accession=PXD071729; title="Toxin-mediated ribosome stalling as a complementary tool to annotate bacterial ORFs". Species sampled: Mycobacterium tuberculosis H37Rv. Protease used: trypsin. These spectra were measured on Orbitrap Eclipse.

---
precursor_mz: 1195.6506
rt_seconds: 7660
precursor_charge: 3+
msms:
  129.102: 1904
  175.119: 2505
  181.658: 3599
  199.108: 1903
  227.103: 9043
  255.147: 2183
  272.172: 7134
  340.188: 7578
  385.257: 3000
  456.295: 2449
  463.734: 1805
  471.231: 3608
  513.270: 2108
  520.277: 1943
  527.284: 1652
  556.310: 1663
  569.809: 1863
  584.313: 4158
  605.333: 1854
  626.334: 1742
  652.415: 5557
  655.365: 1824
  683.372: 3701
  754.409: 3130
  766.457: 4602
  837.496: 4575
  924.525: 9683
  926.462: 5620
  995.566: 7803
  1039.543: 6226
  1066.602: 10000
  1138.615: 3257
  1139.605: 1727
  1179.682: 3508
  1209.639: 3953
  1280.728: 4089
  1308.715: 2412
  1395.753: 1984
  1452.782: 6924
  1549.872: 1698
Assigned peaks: y1 = 175.119, y2 = 272.172, y3 = 385.257, y4 = 456.295, y6 = 652.415, y7 = 766.457, y8 = 837.496, y9 = 924.525, y10 = 995.566, y11 = 1066.602, y12 = 1179.682, y13 = 1280.728, y14 = 1395.753, y15 = 1452.782, b5 = 513.270, b6 = 584.313, b7 = 683.372, b8 = 754.409, b10 = 926.462, b10²⁺ = 463.734, b11 = 1039.543, b11²⁺ = 520.277, b12 = 1138.615, b12²⁺ = 569.809, b13 = 1209.639, b13²⁺ = 605.333, b14 = 1308.715, b17 = 1549.872, y2-NH3 = 255.147, a6 = 556.310, internal PT = 199.108, internal PE = 227.103, internal LPE = 340.188, internal PEIM = 471.231
Matches:
1. KPTDAAVAGDIVAVAGLPEIMIGDTLAASANPVALPR (firm)
Mods: none
Elemental formula: C158H266N42O50S
Intensity explained: 92%
Cleavages seen: 24 of 36
Species: Mycobacterium tuberculosis
Order taken from the database: K1-A5, G9-D10, A15-L17, P18-I22, P32-V33